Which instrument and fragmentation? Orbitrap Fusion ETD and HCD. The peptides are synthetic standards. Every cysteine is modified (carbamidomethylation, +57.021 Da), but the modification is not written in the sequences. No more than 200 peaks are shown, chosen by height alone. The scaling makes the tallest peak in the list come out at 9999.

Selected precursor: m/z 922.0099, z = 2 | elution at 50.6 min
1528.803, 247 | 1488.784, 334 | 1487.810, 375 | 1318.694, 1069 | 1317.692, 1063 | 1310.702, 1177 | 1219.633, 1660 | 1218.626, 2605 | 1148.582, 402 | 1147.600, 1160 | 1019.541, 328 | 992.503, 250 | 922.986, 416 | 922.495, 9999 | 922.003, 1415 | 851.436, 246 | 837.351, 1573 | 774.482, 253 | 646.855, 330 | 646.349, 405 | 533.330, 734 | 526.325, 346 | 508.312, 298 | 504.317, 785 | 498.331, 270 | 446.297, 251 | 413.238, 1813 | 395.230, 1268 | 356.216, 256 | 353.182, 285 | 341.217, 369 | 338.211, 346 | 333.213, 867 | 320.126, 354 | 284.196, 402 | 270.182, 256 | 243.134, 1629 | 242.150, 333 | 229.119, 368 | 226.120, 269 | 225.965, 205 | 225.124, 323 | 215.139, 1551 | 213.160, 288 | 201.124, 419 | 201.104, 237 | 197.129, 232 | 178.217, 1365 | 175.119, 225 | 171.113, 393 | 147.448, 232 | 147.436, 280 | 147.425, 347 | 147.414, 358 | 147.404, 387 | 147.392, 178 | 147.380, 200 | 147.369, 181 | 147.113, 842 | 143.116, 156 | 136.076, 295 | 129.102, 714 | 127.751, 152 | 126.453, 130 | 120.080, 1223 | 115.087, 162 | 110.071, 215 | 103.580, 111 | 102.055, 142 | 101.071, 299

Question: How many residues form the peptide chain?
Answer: A total of 17 residues.

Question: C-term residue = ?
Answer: K = lysine.

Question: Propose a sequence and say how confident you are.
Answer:
* EIIGLVAEEDLQSLSVK	99%

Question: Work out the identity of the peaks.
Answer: 147.113 (y1), 333.213 (y3), 446.297 (y4), 533.330 (y5), 774.482 (y7), 1147.600 (y10), 1218.626 (y11), 1317.692 (y12), 1487.810 (y14), 243.134 (b2), 356.216 (b3), 413.238 (b4), 526.325 (b5), 1310.702 (b12), 129.102 (y1-H2O), 225.124 (b2-H2O), 338.211 (b3-H2O), 395.230 (b4-H2O), 508.312 (b5-H2O), 102.055 (a1), 215.139 (a2), 498.331 (a5), 922.003 (precursor²⁺), 143.116 (int IG-CO), 171.113 (int IG), 201.124 (int SL), 213.160 (int LV), 229.119 (int DL), 242.150 (int LQ), 270.182 (int GLV), 284.196 (int IIG), 341.217 (int GLVA), 101.071 (imm(Q)), 1219.633 (y11 13C), 1318.694 (y12 13C)